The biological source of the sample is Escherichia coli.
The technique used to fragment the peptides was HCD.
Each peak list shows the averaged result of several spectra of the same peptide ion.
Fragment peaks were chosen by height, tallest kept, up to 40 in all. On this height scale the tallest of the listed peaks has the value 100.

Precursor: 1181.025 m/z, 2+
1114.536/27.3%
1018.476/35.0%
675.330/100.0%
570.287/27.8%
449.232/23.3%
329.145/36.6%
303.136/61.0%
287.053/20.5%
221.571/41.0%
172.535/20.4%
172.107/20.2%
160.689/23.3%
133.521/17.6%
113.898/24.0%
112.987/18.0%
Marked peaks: 449.232 -> y4, 675.330 -> y6, 1018.476 -> y10, 329.145 -> b3, 172.107 -> a2, 570.287 -> internal-PEQSK
Peptide: AQEVTADN(deam)N(deam)QQAASGAQPEQSKS
P(correct): 60%
Could also be: nothing close